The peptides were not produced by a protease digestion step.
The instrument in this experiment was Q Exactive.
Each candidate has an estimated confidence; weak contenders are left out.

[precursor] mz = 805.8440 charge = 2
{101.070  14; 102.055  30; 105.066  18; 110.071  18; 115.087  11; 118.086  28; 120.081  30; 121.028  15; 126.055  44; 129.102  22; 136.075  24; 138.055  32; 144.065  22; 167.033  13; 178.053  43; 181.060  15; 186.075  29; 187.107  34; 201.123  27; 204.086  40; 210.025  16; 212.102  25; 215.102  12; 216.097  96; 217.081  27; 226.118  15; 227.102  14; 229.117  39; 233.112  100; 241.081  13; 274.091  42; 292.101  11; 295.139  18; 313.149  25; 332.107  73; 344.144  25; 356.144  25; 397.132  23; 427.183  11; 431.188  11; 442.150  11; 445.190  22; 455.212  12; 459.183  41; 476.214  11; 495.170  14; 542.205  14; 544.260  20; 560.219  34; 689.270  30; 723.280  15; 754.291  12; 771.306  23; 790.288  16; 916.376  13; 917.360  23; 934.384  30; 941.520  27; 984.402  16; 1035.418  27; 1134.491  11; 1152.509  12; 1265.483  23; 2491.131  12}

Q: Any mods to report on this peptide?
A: The answer is no.

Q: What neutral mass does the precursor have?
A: The value is 1609.673 Da, the product of (m/z − 1.00728) and 2.

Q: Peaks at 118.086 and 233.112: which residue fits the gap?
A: A difference of 115.026 is observed; it matches aspartate (D), residue mass 115.027.

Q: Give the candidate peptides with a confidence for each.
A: SQENPNTYSEDLDV [99%]

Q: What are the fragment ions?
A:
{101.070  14 imm. Q; 102.055  30 imm. E; 105.066  18 ?; 110.071  18 ?; 115.087  11 ?; 118.086  28 y1; 120.081  30 ?; 121.028  15 ?; 126.055  44 ?; 129.102  22 ?; 136.075  24 imm. Y; 138.055  32 ?; 144.065  22 ?; 167.033  13 ?; 178.053  43 ?; 181.060  15 ?; 186.075  29 ?; 187.107  34 ?; 201.123  27 ?; 204.086  40 ?; 210.025  16 ?; 212.102  25 ?; 215.102  12 y2-H2O; 216.097  96 b2; 217.081  27 ?; 226.118  15 ?; 227.102  14 ?; 229.117  39 ?; 233.112  100 y2; 241.081  13 ?; 274.091  42 ?; 292.101  11 ?; 295.139  18 int. PNT-H2O; 313.149  25 int. PNT; 332.107  73 int. SED; 344.144  25 int. DLD; 356.144  25 ?; 397.132  23 ?; 427.183  11 ?; 431.188  11 a4; 442.150  11 b4-NH3; 445.190  22 int. SEDL; 455.212  12 ?; 459.183  41 b4; 476.214  11 int. PNTY; 495.170  14 int. YSED; 542.205  14 ?; 544.260  20 ?; 560.219  34 ?; 689.270  30 ?; 723.280  15 ?; 754.291  12 b7-NH3; 771.306  23 ?; 790.288  16 ?; 916.376  13 b8-H2O; 917.360  23 b8-NH3; 934.384  30 b8; 941.520  27 ?; 984.402  16 ?; 1035.418  27 ?; 1134.491  11 y10-H2O; 1152.509  12 y10; 1265.483  23 b11; 2491.131  12 ?}